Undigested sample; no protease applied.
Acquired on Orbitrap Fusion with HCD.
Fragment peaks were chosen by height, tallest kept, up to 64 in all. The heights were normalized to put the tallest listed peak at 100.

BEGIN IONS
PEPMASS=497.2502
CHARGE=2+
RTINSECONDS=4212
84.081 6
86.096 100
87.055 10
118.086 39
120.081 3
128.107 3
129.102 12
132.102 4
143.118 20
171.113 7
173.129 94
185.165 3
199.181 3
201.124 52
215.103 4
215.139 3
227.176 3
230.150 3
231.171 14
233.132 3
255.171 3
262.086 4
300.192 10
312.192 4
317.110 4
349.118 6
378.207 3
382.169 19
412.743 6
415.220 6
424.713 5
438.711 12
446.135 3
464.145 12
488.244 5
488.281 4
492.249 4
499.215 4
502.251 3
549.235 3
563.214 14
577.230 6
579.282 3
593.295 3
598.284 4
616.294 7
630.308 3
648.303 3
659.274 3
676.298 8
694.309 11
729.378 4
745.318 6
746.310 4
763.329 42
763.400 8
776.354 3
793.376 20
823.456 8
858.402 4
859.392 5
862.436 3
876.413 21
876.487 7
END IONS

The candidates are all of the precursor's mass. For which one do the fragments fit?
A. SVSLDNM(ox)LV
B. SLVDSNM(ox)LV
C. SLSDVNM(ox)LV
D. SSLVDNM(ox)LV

Select B (SLVDSNM(ox)LV). Matched b and y ions: 8 for A, 14 for B, 10 for C and 8 for D.

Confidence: near certain
Assigned peaks:
| m/z | ion |
|---|---|
| 118.086 | y1 |
| 231.171 | y2 |
| 378.207 | y3 |
| 492.249 | y4 |
| 579.282 | y5 |
| 694.309 | y6 |
| 793.376 | y7 |
| 201.124 | b2 |
| 300.192 | b3 |
| 415.220 | b4 |
| 502.251 | b5 |
| 616.294 | b6 |
| 763.329 | b7 |
| 876.413 | b8 |
| 630.308 | y6-64 |
| 676.298 | y6-18 |
| 729.378 | y7-64 |
| 776.354 | y7-17 |
| 598.284 | b6-18 |
| 745.318 | b7-18 |
| 746.310 | b7-17 |
| 858.402 | b8-18 |
| 859.392 | b8-17 |
| 173.129 | a2 |
| 488.244 | parent-18^2 |
| 215.103 | internal-VD |
| 262.086 | internal-NM(ox) |
| 317.110 | internal-DSN |
| 349.118 | internal-SNM(ox) |
| 464.145 | internal-DSNM(ox) |
| 86.096 | imm. L/I |
| 87.055 | imm. N |